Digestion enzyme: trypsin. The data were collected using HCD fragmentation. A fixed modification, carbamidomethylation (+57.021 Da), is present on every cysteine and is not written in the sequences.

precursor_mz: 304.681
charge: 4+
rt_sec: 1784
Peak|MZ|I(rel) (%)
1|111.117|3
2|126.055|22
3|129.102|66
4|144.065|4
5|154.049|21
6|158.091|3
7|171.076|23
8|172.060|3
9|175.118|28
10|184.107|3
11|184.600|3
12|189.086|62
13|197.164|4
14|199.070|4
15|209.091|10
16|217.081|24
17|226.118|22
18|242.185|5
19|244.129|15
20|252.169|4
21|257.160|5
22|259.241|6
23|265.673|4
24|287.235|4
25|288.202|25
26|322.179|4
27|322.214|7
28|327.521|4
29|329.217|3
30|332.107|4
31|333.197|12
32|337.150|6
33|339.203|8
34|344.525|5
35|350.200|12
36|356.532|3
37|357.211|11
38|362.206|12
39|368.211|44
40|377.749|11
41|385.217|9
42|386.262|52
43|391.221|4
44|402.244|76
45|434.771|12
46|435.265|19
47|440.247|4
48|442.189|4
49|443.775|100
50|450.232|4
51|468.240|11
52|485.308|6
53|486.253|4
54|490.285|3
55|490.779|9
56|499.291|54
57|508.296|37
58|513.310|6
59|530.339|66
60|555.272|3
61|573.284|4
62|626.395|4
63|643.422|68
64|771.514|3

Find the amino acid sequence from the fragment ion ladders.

For precursor m/z 304.681 and charge 4+: neutral mass 1214.695 Da.

Beginning at water plus a proton (19.018), read the y ions from the C-terminus:
y1 175.118: +156.100 = R
y2 288.202: +113.084 = L/I
y3 402.244: +114.042 = N
y4 530.339: +128.095 = K
y5 643.422: +113.083 = L/I
y6 771.514: +128.092 = K
Delta mass, final y ion to intact peptide (MH+): 444.19 = residues not identified by this step

Partial sequence: [gap 444.19]KLKNLR. L = Leu or Ile.

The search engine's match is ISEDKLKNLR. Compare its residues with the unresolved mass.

The gap of 444.19 is ISED, calculated 444.186.
Total: 1214.698 Da calculated, 1214.695 Da from the precursor.

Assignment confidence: almost certain
Peak assignments:
mz,ion
158.091,y1-NH3
175.118,y1
189.086,int. SE-CO
199.070,int. SE-H2O
217.081,int. SE
242.185,int. KL
244.129,int. DK
257.160,y4-NH3^2
265.673,y4^2
288.202,y2
322.214,y5^2
332.107,int. SED
339.203,y8^3
357.211,int. DKL
368.211,y9^3
377.749,y6-NH3^2
385.217,y3-NH3
386.262,y6^2
402.244,y3
434.771,y7-H2O^2
435.265,y7-NH3^2
443.775,y7^2
485.308,int. DKLK
486.253,int. EDKL
499.291,y8-H2O^2
508.296,y8^2
513.310,y4-NH3
530.339,y4
555.272,b5-H2O
573.284,b5
626.395,y5-NH3
643.422,y5
771.514,y6